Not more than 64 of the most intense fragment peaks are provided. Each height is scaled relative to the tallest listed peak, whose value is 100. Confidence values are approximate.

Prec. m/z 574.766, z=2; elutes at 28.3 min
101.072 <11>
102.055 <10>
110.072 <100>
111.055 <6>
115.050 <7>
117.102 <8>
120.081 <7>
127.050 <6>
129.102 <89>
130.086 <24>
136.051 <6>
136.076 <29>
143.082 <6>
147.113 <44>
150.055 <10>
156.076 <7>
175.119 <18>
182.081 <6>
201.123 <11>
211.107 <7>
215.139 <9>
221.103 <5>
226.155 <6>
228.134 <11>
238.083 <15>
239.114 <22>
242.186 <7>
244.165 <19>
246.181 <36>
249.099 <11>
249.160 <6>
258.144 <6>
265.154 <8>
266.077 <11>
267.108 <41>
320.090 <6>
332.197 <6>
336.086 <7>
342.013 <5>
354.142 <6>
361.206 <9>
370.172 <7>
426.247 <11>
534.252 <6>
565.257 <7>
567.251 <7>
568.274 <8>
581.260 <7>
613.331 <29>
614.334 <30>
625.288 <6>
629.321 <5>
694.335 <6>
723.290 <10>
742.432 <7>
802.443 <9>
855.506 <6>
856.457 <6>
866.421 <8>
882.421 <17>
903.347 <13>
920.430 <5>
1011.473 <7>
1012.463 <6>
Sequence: HESTLGM[Dioxidation]DVK - fairly confident
Modified residues: dioxidation on M7
Calculated mass: 1147.5179 Da
Intensity explained: 53%
Cleavages seen: 9 of 9
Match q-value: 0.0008
Observed mass: 1147.517 Da
Peaks accounted for:
E immonium	102.055
H immonium	110.072
y1-H2O	129.102
y1-NH3	130.086
y1	147.113
TL internal	215.139
a2	239.114
y2	246.181
b2-H2O	249.099
b2	267.108
GM[Dioxidation]D internal	336.086
b3	354.142
y3	361.206
b5	568.274
y5	581.260
b6	625.288
y6	694.335
y8	882.421
b8	903.347
y9	1011.473

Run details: organism=Drosophila melanogaster. The protease used was trypsin. Data were collected with HCD fragmentation on Q Exactive.